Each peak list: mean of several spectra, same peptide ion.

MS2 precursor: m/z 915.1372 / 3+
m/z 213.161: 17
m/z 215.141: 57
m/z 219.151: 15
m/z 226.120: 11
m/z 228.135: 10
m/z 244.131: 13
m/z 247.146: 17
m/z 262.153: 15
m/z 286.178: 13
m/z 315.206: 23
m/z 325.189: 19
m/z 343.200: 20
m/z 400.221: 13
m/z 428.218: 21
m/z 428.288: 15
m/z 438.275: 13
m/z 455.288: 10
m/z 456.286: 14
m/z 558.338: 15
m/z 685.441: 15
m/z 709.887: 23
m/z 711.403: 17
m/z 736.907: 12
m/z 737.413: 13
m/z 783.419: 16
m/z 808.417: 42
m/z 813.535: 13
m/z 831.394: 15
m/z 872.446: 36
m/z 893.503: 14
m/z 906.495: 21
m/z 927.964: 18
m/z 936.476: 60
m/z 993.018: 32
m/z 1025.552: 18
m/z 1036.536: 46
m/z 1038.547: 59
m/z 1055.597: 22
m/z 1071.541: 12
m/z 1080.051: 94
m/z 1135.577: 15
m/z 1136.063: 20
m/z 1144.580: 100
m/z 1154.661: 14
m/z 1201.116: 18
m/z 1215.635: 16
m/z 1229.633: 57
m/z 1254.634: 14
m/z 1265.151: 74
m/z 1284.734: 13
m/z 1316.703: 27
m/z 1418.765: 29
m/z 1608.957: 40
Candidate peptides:
  TLAGLESSIQQGQQQLSELRANESR | 90%
PTMs: none | Monoisotopic mass: 2742.3896 Da | Matched intensity: 57% | Bond coverage: 10 of 24 | Protein: Murein hydrolase activator EnvC (envC, P37690) | Residues whose order the peaks leave open: T1-L2, G12-E23, S24-R25
Ion assignments: y(20)^2 1144.580, y(19)^2 1080.051, y(23)^2 1265.151, y(16)^2 936.476, b(2) 215.141, y(22)^2 1229.633, y(18)^2 1036.536, y(14)^2 808.417, y(17)^2 993.018, a(4) 315.206, y(20)-NH3^2 1136.063, b(4) 343.200, b(4)-H2O 325.189, y(16)-NH3^2 927.964, y(21)^2 1201.116, a(5) 428.288, y(20)-H2O^2 1135.577, y(2) 262.153, b(5) 456.286, b(3) 286.178, b(5)-H2O 438.275, y(19)-NH3^2 1071.541

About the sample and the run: The sample was prepared from Escherichia coli. Fragmentation used: HCD.